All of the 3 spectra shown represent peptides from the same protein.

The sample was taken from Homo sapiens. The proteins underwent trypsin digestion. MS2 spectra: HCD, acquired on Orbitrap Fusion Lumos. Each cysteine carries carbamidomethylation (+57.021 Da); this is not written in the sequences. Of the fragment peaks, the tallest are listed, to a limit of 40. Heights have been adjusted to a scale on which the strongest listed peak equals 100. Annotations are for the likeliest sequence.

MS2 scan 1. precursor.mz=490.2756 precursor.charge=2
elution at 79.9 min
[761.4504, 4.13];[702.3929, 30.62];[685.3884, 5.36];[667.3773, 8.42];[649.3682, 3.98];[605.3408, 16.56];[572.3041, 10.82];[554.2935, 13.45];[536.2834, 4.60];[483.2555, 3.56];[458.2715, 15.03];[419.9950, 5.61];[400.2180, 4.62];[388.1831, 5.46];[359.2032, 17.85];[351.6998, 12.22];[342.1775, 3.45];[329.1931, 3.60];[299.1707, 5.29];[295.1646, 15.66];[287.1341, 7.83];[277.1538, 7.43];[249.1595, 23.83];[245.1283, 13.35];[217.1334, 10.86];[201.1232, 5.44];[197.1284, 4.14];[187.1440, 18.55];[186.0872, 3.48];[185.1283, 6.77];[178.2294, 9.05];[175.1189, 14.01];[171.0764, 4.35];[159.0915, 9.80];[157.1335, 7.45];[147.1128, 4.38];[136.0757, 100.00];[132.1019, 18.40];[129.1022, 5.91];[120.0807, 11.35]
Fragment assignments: 132.1019 (y1), 295.1646 (y2), 185.1283 (b2), 572.3041 (b6), 685.3884 (b7), 554.2935 (b6-18), 667.3773 (b7-18), 157.1335 (a2), 287.1341 (internal TGQ), 299.1707 (internal GQL), 388.1831 (internal TTGQ), 400.2180 (internal TGQL), 136.0757 (imm Y)
Assignment: LATTGQLYL (confidence 0.85); alternatively none of these (confidence 0.15)
Likely co-fragmented peptide: YLPFVPSR, charge 2, m/z 489.77; its peaks: 175.1189 (y1), 277.1538 (b2), 359.2032 (y3), 458.2715 (y4), 605.3408 (y5), 702.3929 (y6)

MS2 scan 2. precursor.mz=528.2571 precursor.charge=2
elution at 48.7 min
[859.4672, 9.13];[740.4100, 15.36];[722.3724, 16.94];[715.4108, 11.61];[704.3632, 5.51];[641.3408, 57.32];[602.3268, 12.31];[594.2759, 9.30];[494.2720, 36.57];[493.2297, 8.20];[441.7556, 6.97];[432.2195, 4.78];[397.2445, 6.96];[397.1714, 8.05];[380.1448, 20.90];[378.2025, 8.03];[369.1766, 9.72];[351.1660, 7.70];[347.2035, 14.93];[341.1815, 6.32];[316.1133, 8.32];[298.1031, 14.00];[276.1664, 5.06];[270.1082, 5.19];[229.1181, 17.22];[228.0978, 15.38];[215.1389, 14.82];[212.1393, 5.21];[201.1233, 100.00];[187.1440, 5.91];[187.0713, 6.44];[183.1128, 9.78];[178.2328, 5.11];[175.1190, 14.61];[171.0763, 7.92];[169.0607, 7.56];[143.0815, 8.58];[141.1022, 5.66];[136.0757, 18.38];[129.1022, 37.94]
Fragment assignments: 175.1190 (y1), 276.1664 (y2), 347.2035 (y3), 494.2720 (y4), 641.3408 (y5), 740.4100 (y6), 187.0713 (b2), 316.1133 (b3), 169.0607 (b2-18), 298.1031 (b3-18), 397.1714 (b4-18)
Assignment: EGEVFFATR (confidence 0.90)

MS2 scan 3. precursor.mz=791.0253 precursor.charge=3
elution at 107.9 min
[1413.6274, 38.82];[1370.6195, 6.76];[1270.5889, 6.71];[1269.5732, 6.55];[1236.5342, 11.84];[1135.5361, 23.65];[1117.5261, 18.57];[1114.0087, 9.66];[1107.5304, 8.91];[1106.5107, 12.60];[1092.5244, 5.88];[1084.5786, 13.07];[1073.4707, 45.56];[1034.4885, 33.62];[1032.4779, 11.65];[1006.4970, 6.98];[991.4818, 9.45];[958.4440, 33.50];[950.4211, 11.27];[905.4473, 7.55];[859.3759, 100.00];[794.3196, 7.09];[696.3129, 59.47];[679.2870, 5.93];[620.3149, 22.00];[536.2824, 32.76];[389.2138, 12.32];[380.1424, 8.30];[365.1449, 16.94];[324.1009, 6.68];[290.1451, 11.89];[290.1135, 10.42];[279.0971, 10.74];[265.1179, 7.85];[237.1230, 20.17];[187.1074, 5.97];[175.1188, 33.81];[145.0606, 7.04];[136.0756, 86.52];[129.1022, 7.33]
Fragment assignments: 175.1188 (y1), 290.1451 (y2), 389.2138 (y3), 536.2824 (y4), 696.3129 (y5), 859.3759 (y6), 958.4440 (y7), 1073.4707 (y8), 1236.5342 (y9), 1032.4779 (y17^2+), 1114.0087 (y18^2+), 145.0606 (b1), 365.1449 (b3), 620.3149 (b5), 905.4473 (b8), 1034.4885 (b9), 1135.5361 (b10), 1413.6274 (b12), 679.2870 (y5-17), 290.1135 (b2-18), 1117.5261 (b10-18), 1006.4970 (a9), 237.1230 (internal TY-28), 265.1179 (internal TY), 279.0971 (internal YD), 324.1009 (internal YC), 380.1424 (internal TYD), 136.0756 (imm Y)
Assignment: [Carbamyl]-TYGVRPSTETYDVYCFVDR (confidence 0.90)

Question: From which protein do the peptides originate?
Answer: Aggrecan core protein (ACAN, P16112).